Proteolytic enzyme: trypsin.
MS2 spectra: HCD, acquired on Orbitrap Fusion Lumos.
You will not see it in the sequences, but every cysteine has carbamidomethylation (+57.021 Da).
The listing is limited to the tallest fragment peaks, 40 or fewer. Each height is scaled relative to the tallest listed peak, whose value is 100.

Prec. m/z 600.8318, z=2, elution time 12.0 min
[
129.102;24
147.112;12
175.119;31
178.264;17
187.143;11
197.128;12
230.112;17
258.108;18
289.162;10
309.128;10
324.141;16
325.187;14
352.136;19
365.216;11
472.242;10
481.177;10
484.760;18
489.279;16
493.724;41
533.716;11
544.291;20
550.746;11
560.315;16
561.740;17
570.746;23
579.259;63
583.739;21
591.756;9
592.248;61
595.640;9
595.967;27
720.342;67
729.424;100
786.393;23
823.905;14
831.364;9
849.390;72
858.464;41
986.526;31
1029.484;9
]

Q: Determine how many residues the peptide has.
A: Length: 10 residues.

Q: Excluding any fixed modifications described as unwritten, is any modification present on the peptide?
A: No, nothing to report.

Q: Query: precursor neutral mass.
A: 1199.649 Da, i.e. (m/z − 1.00728) × 2.

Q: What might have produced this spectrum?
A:
1. LTQEPESIRK [99%]

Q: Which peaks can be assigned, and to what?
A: 147.112 y1 +K; 729.424 y6; 365.216 y6^2+; 858.464 y7 +E; 986.526 y8 +Q; 544.291 y9^2+ +T; 472.242 b4; 129.102 y1-H2O; 484.760 y8-H2O^2+; 197.128 b2-H2O; 325.187 b3-H2O; 187.143 a2

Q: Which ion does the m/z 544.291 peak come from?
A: m/z 544.291 corresponds to y9^2+, i.e. the last 9 residues (TQEPESIRK), charge 2+.

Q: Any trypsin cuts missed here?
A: Missed after R9; count 1.